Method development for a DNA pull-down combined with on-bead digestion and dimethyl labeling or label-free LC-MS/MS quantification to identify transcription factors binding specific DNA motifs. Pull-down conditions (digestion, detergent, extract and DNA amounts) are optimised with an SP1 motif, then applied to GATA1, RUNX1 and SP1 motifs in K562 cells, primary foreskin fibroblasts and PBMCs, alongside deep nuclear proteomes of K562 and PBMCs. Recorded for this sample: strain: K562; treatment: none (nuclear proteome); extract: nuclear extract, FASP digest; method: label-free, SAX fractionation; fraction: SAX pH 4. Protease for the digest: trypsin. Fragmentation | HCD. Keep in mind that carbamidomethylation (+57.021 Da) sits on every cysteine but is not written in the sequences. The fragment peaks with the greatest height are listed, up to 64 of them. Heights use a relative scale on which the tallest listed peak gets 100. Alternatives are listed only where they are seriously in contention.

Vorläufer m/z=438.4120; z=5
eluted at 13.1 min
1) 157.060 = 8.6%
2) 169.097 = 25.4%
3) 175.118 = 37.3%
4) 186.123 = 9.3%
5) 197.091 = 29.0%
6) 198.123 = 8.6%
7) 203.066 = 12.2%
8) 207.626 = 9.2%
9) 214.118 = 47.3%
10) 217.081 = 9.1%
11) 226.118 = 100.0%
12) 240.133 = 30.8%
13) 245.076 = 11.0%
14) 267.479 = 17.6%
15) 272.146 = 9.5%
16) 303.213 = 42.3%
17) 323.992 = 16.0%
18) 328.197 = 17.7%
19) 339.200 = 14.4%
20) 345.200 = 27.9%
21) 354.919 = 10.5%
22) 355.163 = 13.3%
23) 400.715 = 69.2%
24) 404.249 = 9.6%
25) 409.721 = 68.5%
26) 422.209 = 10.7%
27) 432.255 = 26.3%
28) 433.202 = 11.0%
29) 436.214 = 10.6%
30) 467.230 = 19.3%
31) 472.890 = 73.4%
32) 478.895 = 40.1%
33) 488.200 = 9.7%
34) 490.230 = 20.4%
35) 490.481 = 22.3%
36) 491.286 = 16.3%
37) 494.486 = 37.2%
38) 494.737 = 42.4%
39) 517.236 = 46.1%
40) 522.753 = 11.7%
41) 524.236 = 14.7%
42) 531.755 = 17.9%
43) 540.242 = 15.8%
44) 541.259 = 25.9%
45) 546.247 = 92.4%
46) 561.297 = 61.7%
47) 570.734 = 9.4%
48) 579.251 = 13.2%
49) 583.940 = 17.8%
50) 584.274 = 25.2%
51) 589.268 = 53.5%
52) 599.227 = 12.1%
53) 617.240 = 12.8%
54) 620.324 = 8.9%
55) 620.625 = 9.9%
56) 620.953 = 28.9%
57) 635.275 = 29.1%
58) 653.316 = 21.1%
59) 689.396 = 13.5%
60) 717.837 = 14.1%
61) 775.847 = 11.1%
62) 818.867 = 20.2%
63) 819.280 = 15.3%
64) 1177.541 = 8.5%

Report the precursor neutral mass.
2187.024 Da [(m/z − 1.00728) × 5].

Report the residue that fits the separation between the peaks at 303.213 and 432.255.
The interval measures 129.042 and matches glutamate (E), residue mass 129.043.

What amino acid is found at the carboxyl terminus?
Arginine, i.e. R.

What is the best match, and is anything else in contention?
VNPQISDEKDEDEKEEKR
ID confidence: 0.99

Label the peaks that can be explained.
mz,ion
175.118,y1
186.123,a2
197.091,b2-NH3
198.123,int. PQ-CO
203.066,int. SD
207.626,y3-H2O^2+
214.118,b2
217.081,int. DE-CO
226.118,int. PQ
245.076,int. DE
272.146,y4-H2O^2+
303.213,y2
339.200,int. PQI
345.200,y5^2+
400.715,y6-H2O^2+
409.721,y6^2+
432.255,y3
467.230,y7^2+
478.895,y11^3+
488.200,int. DEKD
517.236,y12^3+
522.753,y8-H2O^2+
531.755,y8^2+
541.259,int. PQISD
546.247,y13^3+
561.297,y4
583.940,y14^3+
584.274,y14^3+ 13C
589.268,y9^2+
653.316,y10^2+
689.396,y5
717.837,y11^2+
818.867,y13^2+

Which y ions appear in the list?
y1, y2, y3, y4, y5, y6, y7, y8, y9, y10, y11, y12, y13 and y14.